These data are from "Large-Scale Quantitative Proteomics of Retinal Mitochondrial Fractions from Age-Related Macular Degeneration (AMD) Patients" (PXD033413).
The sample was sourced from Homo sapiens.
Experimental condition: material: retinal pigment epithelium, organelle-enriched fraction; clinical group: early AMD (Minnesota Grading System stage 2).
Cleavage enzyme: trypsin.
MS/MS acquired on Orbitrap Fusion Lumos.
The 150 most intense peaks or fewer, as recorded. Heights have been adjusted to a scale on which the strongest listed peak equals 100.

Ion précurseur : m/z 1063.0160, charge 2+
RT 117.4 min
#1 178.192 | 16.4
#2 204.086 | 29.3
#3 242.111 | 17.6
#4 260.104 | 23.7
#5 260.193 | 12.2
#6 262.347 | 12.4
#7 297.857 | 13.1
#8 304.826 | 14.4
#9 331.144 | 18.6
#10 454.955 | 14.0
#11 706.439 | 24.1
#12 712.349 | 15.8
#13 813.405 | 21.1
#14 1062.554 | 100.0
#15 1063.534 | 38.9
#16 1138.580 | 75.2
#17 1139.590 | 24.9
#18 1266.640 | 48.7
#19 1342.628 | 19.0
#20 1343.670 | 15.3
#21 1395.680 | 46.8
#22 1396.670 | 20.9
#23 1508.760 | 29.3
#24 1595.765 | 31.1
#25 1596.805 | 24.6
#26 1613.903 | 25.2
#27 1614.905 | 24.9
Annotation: y7 at 813.405 | y10 at 1138.580 | y12 at 1266.640 | y13 at 1395.680 | y14 at 1508.760 | b2 at 260.104 | b3 at 331.144 | b7-H2O at 712.349 | y10 isotope at 1139.590
Sequence: MQAQASIEGAPEVTMSSLFK, probability 90%
Modified residues: none; Molecular formula: C91H149N23O31S2; Theoretical neutral mass: 2124.0231 Da; Matched intensity: 40%; Bonds covered: 7 of 19; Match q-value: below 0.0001; Protein: Mitochondrial adenyl nucleotide antiporter SLC25A25 (SLC25A25, Q6KCM7); Taxon: Homo sapiens; Order not shown by the fragments: M1-Q2, Q4-S6, G9-A10, P11-V13, T14-K20